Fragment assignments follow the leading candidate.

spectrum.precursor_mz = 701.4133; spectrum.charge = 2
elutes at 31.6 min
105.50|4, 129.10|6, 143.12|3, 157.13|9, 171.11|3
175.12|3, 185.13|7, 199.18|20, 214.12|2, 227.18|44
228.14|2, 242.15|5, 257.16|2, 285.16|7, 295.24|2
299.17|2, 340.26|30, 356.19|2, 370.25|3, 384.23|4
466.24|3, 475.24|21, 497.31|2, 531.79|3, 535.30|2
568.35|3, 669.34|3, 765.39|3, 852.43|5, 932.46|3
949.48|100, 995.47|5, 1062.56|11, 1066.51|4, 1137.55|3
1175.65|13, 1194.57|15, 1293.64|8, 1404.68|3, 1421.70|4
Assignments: 949.48 is y8; 227.18 is b2; 340.26 is b3; 475.24 is y8 2+; 199.18 is a2; 1175.65 is y10; 1062.56 is y9; 852.43 is y7; 466.24 is y8-H2O 2+; 175.12 is y1; 932.46 is y8-NH3; 531.79 is y9 2+
Plausible peptides:
1) LIIIPGTQEVYR	90%
Modifications: none
Elemental formula: C65H108N16O18
Mass error: +6.6 ppm
Share of listed intensity explained: 68%
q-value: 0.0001
Neutral mass: 1400.812 Da
Residues the ladder does not order: G6-Y11
Probable co-eluting peptide: LAGGVAVIQVGAATETEMKEK (3+), giving 185.13 is b2; 242.15 is b3; 299.17 is b4; 535.30 is y4; 568.35 is b7; 765.39 is y6; 995.47 is y8; 1066.51 is y9; 1137.55 is y10; 1194.57 is y11; 1293.64 is y12; 1421.70 is y13

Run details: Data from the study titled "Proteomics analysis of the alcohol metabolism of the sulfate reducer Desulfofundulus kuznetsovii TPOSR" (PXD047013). Origin (species): Desulfofundulus sp. TPOSR. Proteins were proteolysed with trypsin. Instrument: Orbitrap Exploris 480; fragmentation: HCD.